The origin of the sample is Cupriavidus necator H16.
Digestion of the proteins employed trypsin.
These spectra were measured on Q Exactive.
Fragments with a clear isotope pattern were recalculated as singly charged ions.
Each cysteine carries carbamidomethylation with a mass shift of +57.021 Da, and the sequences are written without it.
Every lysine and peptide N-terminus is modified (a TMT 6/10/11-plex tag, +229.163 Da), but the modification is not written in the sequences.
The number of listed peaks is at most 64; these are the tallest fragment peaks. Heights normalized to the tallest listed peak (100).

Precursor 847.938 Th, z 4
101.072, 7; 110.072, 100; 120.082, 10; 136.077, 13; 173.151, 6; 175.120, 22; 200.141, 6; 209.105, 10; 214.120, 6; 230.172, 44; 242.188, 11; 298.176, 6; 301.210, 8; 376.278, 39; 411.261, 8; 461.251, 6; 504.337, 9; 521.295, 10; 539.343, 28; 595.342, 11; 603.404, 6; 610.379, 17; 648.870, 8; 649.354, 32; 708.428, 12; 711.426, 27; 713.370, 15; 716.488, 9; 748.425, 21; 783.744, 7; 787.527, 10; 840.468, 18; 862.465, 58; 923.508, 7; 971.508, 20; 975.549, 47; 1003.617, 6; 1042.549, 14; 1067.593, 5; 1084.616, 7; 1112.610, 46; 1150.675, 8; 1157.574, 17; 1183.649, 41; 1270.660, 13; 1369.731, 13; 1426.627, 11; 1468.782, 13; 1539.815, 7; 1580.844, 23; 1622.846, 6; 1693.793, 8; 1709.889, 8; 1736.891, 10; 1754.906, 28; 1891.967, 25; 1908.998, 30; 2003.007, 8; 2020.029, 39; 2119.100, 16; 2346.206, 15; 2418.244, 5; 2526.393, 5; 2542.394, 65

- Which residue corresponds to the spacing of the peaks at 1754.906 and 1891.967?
  The peaks are 137.061 apart, matching histidine (H) with residue mass 137.059.

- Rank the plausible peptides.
  1) AGYQVNIHAIGDATNHQVLDAMETAYK [0.99]

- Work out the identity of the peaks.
  y1 (376.28) | y2 (539.34) | y3 (610.38) | y4 (711.43) | y5 (840.47) | y6 (971.51) | y7 (1042.55) | y8 (1157.57) | y9 (1270.66) | y10 (1369.73) | b1 (301.21) | b3 (521.30) | b4 (649.35) | b5 (748.43) | b6 (862.47) | b7 (975.55) | b8 (1112.61) | b9 (1183.65) | b10²⁺ (648.87) | b12 (1468.78) | b13 (1539.82) | b15 (1754.91) | b16 (1891.97) | b17 (2020.03) | b18 (2119.10) | b21 (2418.24) | b14-H2O (1622.85) | b15-H2O (1736.89) | b17-NH3 (2003.01) | a8 (1084.62) | int(HA) (209.11) | int(VN) (214.12) | immonium Q (101.07) | immonium H (110.07) | immonium Y (136.08) | cleaved tag (230.17)